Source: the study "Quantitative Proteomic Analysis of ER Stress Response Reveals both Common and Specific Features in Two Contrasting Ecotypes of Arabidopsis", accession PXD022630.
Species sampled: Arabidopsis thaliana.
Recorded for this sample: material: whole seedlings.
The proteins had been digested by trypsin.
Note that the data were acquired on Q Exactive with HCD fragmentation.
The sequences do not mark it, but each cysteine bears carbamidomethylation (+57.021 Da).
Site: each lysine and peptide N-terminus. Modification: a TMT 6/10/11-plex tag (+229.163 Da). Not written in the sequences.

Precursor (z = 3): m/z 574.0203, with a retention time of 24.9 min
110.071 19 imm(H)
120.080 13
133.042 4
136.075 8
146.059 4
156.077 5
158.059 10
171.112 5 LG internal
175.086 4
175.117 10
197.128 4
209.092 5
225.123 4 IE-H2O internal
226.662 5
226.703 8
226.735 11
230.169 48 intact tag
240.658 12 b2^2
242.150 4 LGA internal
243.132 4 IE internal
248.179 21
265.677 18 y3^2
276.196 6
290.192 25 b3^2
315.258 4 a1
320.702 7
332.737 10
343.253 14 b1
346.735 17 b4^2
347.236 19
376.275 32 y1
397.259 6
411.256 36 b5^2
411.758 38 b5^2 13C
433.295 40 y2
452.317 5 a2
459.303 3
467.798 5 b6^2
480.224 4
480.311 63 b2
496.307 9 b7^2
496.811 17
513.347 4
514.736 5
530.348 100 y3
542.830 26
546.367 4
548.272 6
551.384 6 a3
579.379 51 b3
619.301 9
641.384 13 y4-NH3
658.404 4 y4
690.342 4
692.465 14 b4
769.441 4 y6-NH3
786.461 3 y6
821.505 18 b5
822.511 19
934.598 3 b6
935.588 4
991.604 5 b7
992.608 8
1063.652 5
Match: LHVIELGAQPGK (prob. 0.99)
Modified residues: only the fixed ones
Chemical formula: C73[13C]8H136N18[15N]2O20
Calculated mass: 1719.0449 Da
Matched intensity: 69%
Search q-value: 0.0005
Observed mass: 1719.039 Da
Order not shown by the fragments: none